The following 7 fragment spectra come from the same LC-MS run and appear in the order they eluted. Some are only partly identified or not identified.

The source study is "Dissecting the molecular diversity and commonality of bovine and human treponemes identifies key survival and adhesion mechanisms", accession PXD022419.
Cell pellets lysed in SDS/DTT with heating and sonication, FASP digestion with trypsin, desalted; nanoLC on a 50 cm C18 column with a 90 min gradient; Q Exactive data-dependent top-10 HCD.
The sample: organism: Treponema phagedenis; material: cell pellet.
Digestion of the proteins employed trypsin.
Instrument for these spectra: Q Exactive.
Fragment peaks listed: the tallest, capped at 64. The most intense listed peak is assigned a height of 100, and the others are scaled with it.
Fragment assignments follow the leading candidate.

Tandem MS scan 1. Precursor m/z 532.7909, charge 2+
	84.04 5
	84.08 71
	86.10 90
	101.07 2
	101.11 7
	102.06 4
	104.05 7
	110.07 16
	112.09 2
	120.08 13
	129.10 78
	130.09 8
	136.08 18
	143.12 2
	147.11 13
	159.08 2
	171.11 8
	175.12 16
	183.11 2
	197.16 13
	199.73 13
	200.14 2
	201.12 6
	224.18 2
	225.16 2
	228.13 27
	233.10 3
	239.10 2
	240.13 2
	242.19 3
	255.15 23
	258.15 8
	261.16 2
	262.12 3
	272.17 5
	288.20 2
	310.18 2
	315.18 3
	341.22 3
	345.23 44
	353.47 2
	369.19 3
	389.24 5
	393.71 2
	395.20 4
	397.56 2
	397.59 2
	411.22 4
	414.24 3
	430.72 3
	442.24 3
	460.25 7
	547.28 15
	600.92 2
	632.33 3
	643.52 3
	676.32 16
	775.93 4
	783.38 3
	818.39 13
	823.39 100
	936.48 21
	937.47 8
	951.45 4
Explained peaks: 175.12: y1, 288.20: y2, 345.23: y3, 460.25: y4, 547.28: y5, 676.32: y6, 823.39: y7, 936.48: y8, 242.19: b2, 442.24: y4-H2O, 224.18: b2-H2O, 225.16: b2-NH3, 101.11: a1, 143.12: int. GI-CO, 171.11: int. GI, 261.16: int. IF, 84.04: E-H2O immonium, 84.08: K-NH3 immonium, 86.10: L/I immonium, 102.06: E immonium, 112.09: R-NH3 immonium, 120.08: F immonium
Peptide candidates:
* KIFESN(+0.98)GIR - 0.99
PTMs: deamidation on N6; Theoretical neutral mass: 1063.5662 Da; Error: +1.0 ppm; Intensity explained: 57%; Cleavages seen: 8 of 8; Source protein: UDP-N-acetylenolpyruvoylglucosamine reductase (murB, A0A0B7GRS9)

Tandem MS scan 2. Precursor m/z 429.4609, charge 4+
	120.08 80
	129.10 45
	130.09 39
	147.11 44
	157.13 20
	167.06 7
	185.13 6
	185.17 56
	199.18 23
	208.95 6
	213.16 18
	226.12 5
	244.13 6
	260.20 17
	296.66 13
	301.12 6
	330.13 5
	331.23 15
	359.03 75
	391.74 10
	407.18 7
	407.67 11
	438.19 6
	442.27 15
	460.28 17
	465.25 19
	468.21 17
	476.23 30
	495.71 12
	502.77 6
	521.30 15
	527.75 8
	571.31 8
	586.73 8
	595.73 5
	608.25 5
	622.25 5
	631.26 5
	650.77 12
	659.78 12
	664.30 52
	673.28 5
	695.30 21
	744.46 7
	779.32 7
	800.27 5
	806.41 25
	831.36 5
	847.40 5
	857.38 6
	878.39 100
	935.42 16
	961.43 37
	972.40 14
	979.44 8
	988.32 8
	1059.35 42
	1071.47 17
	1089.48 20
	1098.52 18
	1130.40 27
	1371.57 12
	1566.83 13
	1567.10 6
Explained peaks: 147.11: y1, 260.20: y2, 331.23: y3, 460.28: y4, 495.71: y8++, 1089.48: y9, 659.78: y12++, 695.30: y13++, 213.16: b2, 878.39: b9, 979.44: b10, 129.10: y1-H2O, 130.09: y1-NH3, 442.27: y4-H2O, 571.31: y5-H2O, 972.40: y8-H2O, 1071.47: y9-H2O, 650.77: y12-H2O++, 1371.57: y13-H2O, 961.43: b10-H2O, 185.17: a2, 157.13: int. IA-CO, 185.13: int. IA, 301.12: int. AGGD, 330.13: int. EEA
Peptide candidates:
* VIIAGGDVDTFEEAIK + a calcium ion in place of two protons (+37.947 Da) (site open) - 0.90
Source protein: NAD(P)-dependent alcohol dehydrogenase (adh, A0A0B7H1Q9)

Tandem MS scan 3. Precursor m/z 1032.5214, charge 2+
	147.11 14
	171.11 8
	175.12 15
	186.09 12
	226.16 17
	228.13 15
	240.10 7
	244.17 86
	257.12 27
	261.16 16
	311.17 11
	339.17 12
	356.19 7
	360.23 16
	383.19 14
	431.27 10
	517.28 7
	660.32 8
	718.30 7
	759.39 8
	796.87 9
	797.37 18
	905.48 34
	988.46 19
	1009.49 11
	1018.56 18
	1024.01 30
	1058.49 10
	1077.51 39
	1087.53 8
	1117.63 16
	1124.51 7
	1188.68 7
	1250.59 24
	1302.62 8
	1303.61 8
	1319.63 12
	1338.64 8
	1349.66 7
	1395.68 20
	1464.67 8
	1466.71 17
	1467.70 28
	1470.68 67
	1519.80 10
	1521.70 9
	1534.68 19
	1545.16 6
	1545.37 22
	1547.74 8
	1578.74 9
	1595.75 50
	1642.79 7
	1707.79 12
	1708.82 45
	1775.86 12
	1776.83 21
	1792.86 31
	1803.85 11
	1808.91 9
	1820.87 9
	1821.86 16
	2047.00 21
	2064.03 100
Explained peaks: 147.11: y1, 244.17: y2, 517.28: y4, 1124.51: y9, 1338.64: y11, 1395.68: y12, 1466.71: y13, 1595.75: y14, 1708.82: y15, 186.09: b2, 257.12: b3, 356.19: b4, 1077.51: b11, 1319.63: b13, 1547.74: b15, 1707.79: b16, 1820.87: b17, 226.16: y2-H2O, 1578.74: y14-NH3, 240.10: b3-NH3, 339.17: b4-NH3, 1302.62: b13-NH3, 1803.85: b17-NH3, 1792.86: a17, 1024.01: prec-NH3++, 2064.03: prec, 228.13: int. GAV, 1467.70: y13 13C, 1821.86: b17 13C
Peptide candidates:
* QGAVLEAGLTDIEVEC(+57.02)LPK + a sodium ion in place of a proton (+21.982 Da) (site open) - 0.90
Source protein: Large ribosomal subunit protein bL25 (rplY, A0A0B7GS07)

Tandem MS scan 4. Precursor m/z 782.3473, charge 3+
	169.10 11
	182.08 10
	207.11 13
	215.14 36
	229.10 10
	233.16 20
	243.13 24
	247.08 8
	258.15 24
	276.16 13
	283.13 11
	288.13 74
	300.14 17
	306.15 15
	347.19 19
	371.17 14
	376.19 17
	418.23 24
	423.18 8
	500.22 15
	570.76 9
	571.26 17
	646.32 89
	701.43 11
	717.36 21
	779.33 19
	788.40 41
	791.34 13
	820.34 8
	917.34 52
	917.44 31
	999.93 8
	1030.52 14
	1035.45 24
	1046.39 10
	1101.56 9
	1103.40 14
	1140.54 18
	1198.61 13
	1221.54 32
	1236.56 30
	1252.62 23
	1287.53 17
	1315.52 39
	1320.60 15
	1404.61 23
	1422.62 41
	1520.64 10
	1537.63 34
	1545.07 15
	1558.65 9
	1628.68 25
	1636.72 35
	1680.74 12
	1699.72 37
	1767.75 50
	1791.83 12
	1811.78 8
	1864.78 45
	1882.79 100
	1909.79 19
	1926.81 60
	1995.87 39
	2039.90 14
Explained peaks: 276.16: y2, 347.19: y3, 418.23: y4, 646.32: y6, 717.36: y7, 788.40: y8, 917.44: y9, 1030.52: y10, 1101.56: y11, 1198.61: y12, 791.34: y15++, 1680.74: y16, 1811.78: y17, 1926.81: y18, 2039.90: y19, 306.15: b3, 917.34: b8, 1046.39: b9, 1315.52: b12, 1628.68: b15, 1699.72: b16, 258.15: y2-H2O, 288.13: b3-H2O, 1909.79: b18-H2O, 1287.53: a12, 169.10: int. PA, 215.14: int. IE-CO, 229.10: int. PM, 243.13: int. IE, 247.08: int. DM, 300.14: int. APM, 371.17: int. AAPM, 376.19: int. FID, 500.22: int. PMAAE
Peptide candidates:
* ASFIDMVDETPAIEAAPMAAEK + a calcium ion in place of two protons (+37.947 Da) (site open) - 0.90
Source protein: Cytoplasmic filament protein A (cfpA, Q9RR47)

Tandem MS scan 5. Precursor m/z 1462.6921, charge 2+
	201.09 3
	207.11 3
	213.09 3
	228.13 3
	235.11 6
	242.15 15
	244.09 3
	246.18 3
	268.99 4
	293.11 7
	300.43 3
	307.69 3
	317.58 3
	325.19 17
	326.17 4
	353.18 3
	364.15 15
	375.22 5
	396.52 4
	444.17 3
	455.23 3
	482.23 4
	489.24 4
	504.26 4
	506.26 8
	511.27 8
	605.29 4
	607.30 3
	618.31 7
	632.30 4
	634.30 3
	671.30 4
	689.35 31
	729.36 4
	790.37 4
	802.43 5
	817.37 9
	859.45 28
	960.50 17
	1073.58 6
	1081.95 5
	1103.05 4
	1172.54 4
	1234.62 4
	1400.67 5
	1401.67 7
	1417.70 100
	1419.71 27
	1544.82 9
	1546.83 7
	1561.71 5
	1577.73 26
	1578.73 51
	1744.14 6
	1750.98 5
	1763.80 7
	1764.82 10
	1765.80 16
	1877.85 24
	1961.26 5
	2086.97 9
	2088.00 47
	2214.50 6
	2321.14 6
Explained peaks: 246.18: y2, 375.22: y3, 504.26: y4, 618.31: y5, 689.35: y6, 802.43: y7, 859.45: y8, 960.50: y9, 1073.58: y10, 1417.70: y13, 1577.73: y14, 1763.80: y15, 1877.85: y16, 2088.00: y18, 242.15: b3, 605.29: b6, 1400.67: y13-NH3, 817.37: b8-H2O, 201.09: int. EA, 207.11: int. AY-CO, 228.13: int. IN, 235.11: int. AY, 244.09: int. NE, 293.11: int. YE, 325.19: int. PIN, 364.15: int. AYE, 444.17: int. WC(+57.02)P, 511.27: int. PINW, 671.30: int. PINWC(+57.02), 1401.67: y13-NH3 13C, 1578.73: y14 13C, 1764.82: y15 13C
Peptide candidates:
* GLAYEAETPINWC(+57.02)PSC(+57.02)LTGLANEEVK with an M+2 precursor - 0.99
PTMs: carbamidomethylation on C13 and carbamidomethylation on C16; Theoretical neutral mass: 2921.3575 Da; Intensity explained: 73%; Cleavages seen: 16 of 25; Source protein: Leucine--tRNA ligase (leuS, A0AAE6M7K1)

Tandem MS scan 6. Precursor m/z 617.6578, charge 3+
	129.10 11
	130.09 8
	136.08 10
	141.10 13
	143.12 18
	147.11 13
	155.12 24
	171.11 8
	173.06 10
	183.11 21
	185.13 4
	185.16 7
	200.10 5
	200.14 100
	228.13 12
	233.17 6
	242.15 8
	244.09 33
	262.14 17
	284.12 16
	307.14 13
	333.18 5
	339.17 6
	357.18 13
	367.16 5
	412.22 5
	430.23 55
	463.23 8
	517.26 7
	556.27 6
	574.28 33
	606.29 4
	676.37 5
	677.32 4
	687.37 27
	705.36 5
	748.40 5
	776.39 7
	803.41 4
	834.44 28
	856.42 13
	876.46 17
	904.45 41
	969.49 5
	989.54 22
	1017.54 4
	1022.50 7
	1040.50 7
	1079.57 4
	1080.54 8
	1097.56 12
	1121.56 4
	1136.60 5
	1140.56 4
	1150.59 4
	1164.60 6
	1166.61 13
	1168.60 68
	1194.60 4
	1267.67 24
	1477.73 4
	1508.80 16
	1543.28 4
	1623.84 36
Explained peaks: 147.11: y1, 262.14: y2, 333.18: y3, 430.23: y4, 517.26: y5, 574.28: y6, 687.37: y7, 834.44: y8, 1623.84: y16, 228.13: b2, 606.29: b6, 705.36: b7, 776.39: b8, 904.45: b9, 1017.54: b10, 1164.60: b11, 129.10: y1-H2O, 130.09: y1-NH3, 412.22: y4-H2O, 556.27: y6-H2O, 803.41: y16-H2O++, 200.14: a2, 748.40: a8, 876.46: a9, 989.54: a10, 143.12: int. VA-CO, 171.11: int. VA, 185.13: int. AL, 200.10: int. AQ, 242.15: int. QI, 284.12: int. PAD
Peptide candidates:
* NIDGALVAQIFLGSPADK + a sodium ion in place of a proton (+21.982 Da) (site open) - 0.90
Source protein: Do family serine endopeptidase (FUT82_02860, A0A0B7GXS8)

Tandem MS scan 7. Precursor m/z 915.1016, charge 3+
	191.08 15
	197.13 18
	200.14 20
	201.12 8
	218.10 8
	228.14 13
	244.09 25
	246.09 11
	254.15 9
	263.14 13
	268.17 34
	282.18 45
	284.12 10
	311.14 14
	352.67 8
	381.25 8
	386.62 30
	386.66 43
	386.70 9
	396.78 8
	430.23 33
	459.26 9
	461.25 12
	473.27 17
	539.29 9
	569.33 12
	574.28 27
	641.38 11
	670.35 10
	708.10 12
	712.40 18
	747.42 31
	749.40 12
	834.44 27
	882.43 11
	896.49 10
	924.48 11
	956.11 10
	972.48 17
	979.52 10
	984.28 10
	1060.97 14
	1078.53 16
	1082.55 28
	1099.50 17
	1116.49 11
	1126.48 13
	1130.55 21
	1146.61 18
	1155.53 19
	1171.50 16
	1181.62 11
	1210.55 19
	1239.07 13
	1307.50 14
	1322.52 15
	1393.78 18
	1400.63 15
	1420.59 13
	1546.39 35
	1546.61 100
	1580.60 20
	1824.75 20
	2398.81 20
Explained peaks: 461.25: y3, 1307.50: y11, 1420.59: y12, 1580.60: y13, 1060.97: y19++, 197.13: b2, 268.17: b3, 381.25: b4, 1116.49: y20-H2O++
Peptide candidates:
* VPALIEAGADILC(+57.02)IDSSDGFSEWQK + a sodium ion in place of a proton (+21.982 Da) (site open) - 0.40